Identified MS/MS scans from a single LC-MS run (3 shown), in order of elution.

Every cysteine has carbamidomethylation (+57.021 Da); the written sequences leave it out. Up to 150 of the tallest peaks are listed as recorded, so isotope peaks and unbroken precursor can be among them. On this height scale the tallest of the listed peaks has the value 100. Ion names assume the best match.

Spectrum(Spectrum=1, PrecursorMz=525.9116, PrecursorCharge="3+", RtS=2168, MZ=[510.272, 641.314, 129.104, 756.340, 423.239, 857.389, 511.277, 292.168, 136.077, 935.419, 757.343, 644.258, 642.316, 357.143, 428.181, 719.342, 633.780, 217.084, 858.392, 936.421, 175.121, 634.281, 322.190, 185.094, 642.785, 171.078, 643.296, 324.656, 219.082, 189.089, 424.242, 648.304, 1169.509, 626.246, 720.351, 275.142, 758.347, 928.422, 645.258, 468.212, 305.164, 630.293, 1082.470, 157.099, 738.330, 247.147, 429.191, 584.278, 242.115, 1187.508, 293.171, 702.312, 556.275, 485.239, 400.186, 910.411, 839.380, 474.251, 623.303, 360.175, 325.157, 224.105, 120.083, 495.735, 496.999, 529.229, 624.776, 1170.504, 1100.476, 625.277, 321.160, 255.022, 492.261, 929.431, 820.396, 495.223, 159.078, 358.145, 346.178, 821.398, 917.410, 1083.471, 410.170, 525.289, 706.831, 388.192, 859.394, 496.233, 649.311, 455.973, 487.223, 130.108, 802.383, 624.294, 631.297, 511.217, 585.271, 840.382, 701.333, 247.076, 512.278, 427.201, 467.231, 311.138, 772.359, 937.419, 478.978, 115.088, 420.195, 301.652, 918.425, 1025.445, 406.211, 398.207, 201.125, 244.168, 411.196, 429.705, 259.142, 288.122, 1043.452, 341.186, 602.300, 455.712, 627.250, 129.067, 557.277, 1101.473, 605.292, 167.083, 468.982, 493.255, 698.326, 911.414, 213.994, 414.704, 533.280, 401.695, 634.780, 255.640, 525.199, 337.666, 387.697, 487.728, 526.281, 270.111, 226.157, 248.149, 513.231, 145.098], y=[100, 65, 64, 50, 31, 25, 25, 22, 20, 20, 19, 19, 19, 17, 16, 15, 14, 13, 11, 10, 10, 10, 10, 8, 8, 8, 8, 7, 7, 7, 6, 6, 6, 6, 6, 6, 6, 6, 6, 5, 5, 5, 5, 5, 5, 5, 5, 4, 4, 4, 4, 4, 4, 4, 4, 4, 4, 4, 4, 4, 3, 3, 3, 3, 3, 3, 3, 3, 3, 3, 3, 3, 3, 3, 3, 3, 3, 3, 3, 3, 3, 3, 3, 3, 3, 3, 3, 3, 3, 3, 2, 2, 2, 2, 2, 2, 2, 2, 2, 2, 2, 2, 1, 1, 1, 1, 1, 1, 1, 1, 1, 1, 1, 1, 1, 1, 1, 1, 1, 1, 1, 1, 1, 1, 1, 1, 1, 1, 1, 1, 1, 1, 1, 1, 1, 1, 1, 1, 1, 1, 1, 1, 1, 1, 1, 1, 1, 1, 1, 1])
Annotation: Imm-F 120.08 | Imm-Y 136.08 | PS-CO internal 157.10 | PS-H2O internal 167.08 | ST-H2O internal 171.08 | y1 175.12 | PS internal 185.09 | ST internal 189.09 | TD internal 217.08 | MS internal 219.08 | PSG-H2O internal 224.11 | KP internal 226.16 | PSG internal 242.12 | DM internal 247.08 | y4(2+) 255.64 | N(+0.98)AT-H2O internal 270.11 | b2-NH3 275.14 | N(+0.98)AT internal 288.12 | b2 292.17 | b2 M+1 293.17 | y2-NH3 305.16 | y5(2+) 321.16 | y2 322.19 | b6(2+) 324.66 | b6(2+) M+1 325.16 | PSGN(+0.98) internal 357.14 | PSGN(+0.98) internal M+1 358.15 | b7(2+) 360.18 | b8-H2O(2+) 401.70 | y3-NH3 406.21 | y7-H2O(2+) 420.20 | y3 423.24 | y3 M+1 424.24 | PSGN(+0.98)A internal 428.18 | y8-H2O(2+) 455.71 | b9(2+) 468.21 | y4-H2O 492.26 | y4 510.27 | y4 M+1 511.28 | y4 M+2 512.28 | y9-H2O(2+) 513.23 | PSGN(+0.98)AT internal 529.23 | b5 533.28 | y5-H2O 623.30 | b6-H2O 630.29 | b6-H2O M+1 631.30 | y12-H2O(2+) 633.78 | y12-H2O(2+) M+1 634.28 | y12-H2O(2+) M+2 634.78 | y5 641.31 | y5 M+1 642.32 | y12(2+) 642.79 | b6 648.30 | b6 M+1 649.31 | y13-NH3(2+) 698.33 | b7-H2O 701.33 | b7-NH3 702.31 | y13(2+) 706.83 | b7 719.34 | b7 M+1 720.35 | y6-H2O 738.33 | y6 756.34 | y6 M+1 757.34 | y6 M+2 758.35 | b8-H2O 802.38 | b8 820.40 | b8 M+1 821.40 | y7-H2O 839.38 | y7-H2O M+1 840.38 | y7 857.39 | y7 M+1 858.39 | y7 M+2 859.39 | y8-H2O 910.41 | y8-H2O M+1 911.41 | b9-H2O 917.41 | y8 928.42 | y8 M+1 929.43 | b9 935.42 | b9 M+1 936.42 | b9 M+2 937.42 | y9-H2O 1025.45 | y9 1043.45 | y10-H2O 1082.47 | y10-H2O M+1 1083.47 | y10 1100.48 | y10 M+1 1101.47 | y11-H2O 1169.51 | y11-H2O M+1 1170.50 | y11 1187.51
Proposed peptide: YKPSGN(+0.98)ATDMSTFR - 0.99
PTMs: deamidation on N6; Mass error: +6.0 ppm; Precursor neutral mass: 1574.713 Da

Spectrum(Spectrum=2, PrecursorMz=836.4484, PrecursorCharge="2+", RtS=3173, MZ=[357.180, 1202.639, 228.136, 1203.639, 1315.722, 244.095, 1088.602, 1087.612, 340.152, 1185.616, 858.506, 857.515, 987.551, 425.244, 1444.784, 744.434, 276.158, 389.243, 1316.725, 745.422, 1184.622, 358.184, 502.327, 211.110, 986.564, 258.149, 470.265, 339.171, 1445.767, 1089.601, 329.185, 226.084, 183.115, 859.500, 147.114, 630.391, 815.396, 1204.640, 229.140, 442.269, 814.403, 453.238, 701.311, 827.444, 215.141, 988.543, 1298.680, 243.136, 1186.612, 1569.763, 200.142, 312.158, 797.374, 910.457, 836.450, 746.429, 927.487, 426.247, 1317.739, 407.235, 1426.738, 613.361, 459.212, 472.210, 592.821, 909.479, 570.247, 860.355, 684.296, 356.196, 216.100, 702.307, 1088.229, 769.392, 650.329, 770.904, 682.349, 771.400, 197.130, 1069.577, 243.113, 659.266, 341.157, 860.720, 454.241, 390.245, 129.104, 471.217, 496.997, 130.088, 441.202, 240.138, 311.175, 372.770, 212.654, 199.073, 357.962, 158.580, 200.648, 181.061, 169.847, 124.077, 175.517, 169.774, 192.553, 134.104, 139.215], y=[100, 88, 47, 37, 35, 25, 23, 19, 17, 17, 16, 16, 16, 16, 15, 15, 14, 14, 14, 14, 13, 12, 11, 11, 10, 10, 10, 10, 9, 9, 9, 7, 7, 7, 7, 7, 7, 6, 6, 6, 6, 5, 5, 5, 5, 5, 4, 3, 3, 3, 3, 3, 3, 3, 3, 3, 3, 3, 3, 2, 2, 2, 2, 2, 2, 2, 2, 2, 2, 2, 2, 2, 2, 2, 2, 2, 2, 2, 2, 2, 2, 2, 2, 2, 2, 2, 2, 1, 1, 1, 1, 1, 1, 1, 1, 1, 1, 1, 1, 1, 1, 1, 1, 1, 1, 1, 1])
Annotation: y1-H2O 129.10 | y1-NH3 130.09 | y1 147.11 | a2 200.14 | b2-NH3 211.11 | EI-CO internal 215.14 | NT internal 216.10 | NE-H2O internal 226.08 | b2 228.14 | b2 M+1 229.14 | EI internal 243.14 | NE internal 244.10 | y2-H2O 258.15 | y2 276.16 | a3 329.19 | b3-H2O 339.17 | b3-NH3 340.15 | b3-NH3 M+1 341.16 | b3 357.18 | b3 M+1 358.18 | y3 389.24 | y3 M+1 390.25 | a4 442.27 | b4-NH3 453.24 | b4-NH3 M+1 454.24 | TEIN(+0.98) internal 459.21 | b4 470.27 | y4 502.33 | y10-H2O(2+) 592.82 | y5-NH3 613.36 | y5 630.39 | y6 745.42 | y6 M+1 746.43 | y13-H2O(2+) 770.90 | y13-H2O(2+) M+1 771.40 | b7-NH3 797.37 | b7 814.40 | precursor-H2O(2+) 827.44 | precursor(2+) 836.45 | y7 858.51 | b8-H2O 909.48 | b8-NH3 910.46 | b8 927.49 | y8 987.55 | y9 1088.60 | y9 M+1 1089.60 | y10-H2O 1184.62 | y10-NH3 1185.62 | y10-NH3 M+1 1186.61 | y10 1202.64 | y10 M+1 1203.64 | y10 M+2 1204.64 | y11 1315.72 | y11 M+1 1316.73 | y11 M+2 1317.74
Proposed peptide: INEINTEIN(+0.98)QLIEK - 0.85 or INEIN(+0.98)TEINQLIEK - 0.10
PTMs: deamidation on N9; Mass error: +5.7 ppm; Precursor neutral mass: 1670.882 Da

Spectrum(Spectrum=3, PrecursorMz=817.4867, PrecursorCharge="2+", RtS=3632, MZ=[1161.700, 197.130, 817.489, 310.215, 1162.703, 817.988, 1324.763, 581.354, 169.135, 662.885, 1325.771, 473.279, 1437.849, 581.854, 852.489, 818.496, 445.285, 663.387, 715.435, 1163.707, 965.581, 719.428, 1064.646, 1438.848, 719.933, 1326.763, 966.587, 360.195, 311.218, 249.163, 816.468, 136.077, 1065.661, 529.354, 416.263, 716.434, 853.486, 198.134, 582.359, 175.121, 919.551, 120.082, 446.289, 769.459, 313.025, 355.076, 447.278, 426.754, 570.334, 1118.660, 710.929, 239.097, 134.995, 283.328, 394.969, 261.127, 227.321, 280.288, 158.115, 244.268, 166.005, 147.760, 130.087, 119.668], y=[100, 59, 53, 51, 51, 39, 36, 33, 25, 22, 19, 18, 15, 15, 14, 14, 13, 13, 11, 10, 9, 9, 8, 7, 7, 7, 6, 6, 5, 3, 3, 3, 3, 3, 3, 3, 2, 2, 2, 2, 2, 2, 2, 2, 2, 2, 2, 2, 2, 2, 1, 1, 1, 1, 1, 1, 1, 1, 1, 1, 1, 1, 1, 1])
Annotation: Imm-Y 136.08 | a2 169.14 | y1 175.12 | b2 197.13 | b2 M+1 198.13 | YP internal 261.13 | b3 310.22 | b3 M+1 311.22 | YPV internal 360.20 | y3 416.26 | y6(2+) 426.75 | a4 445.29 | a4 M+1 446.29 | PVLH internal 447.28 | b4 473.28 | y4 529.35 | b5 570.33 | y9(2+) 581.35 | y9(2+) M+1 581.85 | y9(2+) M+2 582.36 | y10(2+) 662.89 | y10(2+) M+1 663.39 | y5 715.44 | y5 M+1 716.43 | y11(2+) 719.43 | y11(2+) M+1 719.93 | precursor(2+) 817.49 | precursor(2+) M+1 817.99 | precursor(2+) M+2 818.50 | y6 852.49 | y6 M+1 853.49 | b8 919.55 | y7 965.58 | y7 M+1 966.59 | y8 1064.65 | y9 1161.70 | y9 M+1 1162.70 | y9 M+2 1163.71 | y10 1324.76 | y10 M+1 1325.77 | y11 1437.85 | y11 M+1 1438.85
Proposed peptide: PVIYPVLHWLLQR - 0.99
PTMs: none; Mass error: +5.2 ppm; Precursor neutral mass: 1632.959 Da

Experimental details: Taxon: Homo sapiens. The proteins had been digested by trypsin. Peptides were fragmented with HCD.